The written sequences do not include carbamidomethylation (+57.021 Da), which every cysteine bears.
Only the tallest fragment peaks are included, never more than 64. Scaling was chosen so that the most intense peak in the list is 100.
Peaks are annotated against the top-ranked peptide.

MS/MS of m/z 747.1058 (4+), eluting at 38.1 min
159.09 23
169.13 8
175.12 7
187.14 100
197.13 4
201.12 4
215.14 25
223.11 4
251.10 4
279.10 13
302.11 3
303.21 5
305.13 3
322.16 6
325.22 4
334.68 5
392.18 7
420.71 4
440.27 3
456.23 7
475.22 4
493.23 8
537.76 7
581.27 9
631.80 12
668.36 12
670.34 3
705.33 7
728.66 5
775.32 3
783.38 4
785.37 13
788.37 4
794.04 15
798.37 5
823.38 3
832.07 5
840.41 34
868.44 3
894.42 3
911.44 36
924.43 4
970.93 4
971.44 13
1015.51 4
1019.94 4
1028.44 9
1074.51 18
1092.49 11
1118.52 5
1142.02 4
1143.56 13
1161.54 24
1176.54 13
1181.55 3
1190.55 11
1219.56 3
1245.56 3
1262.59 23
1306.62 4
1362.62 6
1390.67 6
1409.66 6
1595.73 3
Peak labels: [(175.12, "y(1)"), (303.21, "y(2)"), (440.27, "y(3)"), (668.36, "y(5)"), (334.68, "y(5)^2"), (783.38, "y(6)"), (840.41, "y(7)"), (420.71, "y(7)^2"), (911.44, "y(8)"), (456.23, "y(8)^2"), (1074.51, "y(9)"), (537.76, "y(9)^2"), (1161.54, "y(10)"), (581.27, "y(10)^2"), (1262.59, "y(11)"), (631.80, "y(11)^2"), (1409.66, "y(12)"), (705.33, "y(12)^2"), (1595.73, "y(13)"), (798.37, "y(13)^2"), (970.93, "y(16)^2"), (1028.44, "y(17)^2"), (1092.49, "y(18)^2"), (728.66, "y(18)^3"), (1142.02, "y(19)^2"), (1190.55, "y(20)^2"), (794.04, "y(20)^3"), (924.43, "y(23)^3"), (215.14, "b(2)"), (493.23, "b(4)"), (1390.67, "b(12)"), (823.38, "y(7)-17"), (894.42, "y(8)-17"), (1245.56, "y(11)-17"), (1019.94, "y(17)-17^2"), (1181.55, "y(20)-18^2"), (197.13, "b(2)-18"), (475.22, "b(4)-18"), (187.14, "a(2)"), (223.11, "internal SY-28"), (251.10, "internal SY"), (279.10, "internal YD"), (302.11, "internal DW"), (325.22, "internal PVK"), (392.18, "internal LYD"), (670.34, "internal PVKDTE"), (159.09, "W immonium")]
Match: TLYDIPVKDTEDWFTSYAGDNNHKR (99%)
Chemical formula: C133H193N35O44
Mass error: +0.0 ppm
Cleavages seen: 19 of 24
Protein: YD repeat protein (Fjoh_0606, A5FMC0)
Protein's organism: Flavobacterium johnsoniae

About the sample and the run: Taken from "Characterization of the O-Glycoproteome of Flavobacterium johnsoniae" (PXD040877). Sample origin: Flavobacterium johnsoniae UW101. Conditions of this sample: strain: UW101; extract: SDS-PAGE gel bands, trypsin digest. Protein cleavage by trypsin. Acquisition was done on Orbitrap Fusion Lumos.